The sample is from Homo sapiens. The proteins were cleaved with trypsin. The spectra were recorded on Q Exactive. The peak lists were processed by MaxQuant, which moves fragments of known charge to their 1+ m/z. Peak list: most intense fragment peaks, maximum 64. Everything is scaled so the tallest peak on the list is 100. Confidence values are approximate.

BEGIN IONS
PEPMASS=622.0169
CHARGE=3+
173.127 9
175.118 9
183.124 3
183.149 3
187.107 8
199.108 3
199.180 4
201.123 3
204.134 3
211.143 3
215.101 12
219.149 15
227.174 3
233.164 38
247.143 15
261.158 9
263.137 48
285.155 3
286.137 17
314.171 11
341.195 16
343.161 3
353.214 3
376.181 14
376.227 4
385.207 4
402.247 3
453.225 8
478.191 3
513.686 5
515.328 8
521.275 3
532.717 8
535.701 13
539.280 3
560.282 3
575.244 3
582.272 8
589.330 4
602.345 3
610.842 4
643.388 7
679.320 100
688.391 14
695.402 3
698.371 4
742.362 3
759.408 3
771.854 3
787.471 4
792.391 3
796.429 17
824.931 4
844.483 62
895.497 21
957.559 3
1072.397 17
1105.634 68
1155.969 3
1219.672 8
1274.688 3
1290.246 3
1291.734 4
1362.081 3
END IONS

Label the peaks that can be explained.
| m/z | ion |
|---|---|
| 204.134 | y2 |
| 341.195 | y3 |
| 796.429 | y7 |
| 895.497 | y8 |
| 1105.634 | y10 |
| 1219.672 | y11 |
| 695.402 | y13++ |
| 261.158 | b2 |
| 376.181 | b3 |
| 759.408 | b7 |
| 187.107 | y2-NH3 |
| 742.362 | b7-NH3 |
| 233.164 | a2 |
| 285.155 | VAN internal |
| 314.171 | DVV internal |
| 343.161 | NDL internal |
| 385.207 | DVVA internal |
| 539.280 | PLVND internal |

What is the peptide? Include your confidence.
1. LFDVVANPLVNDLIHGK - 99%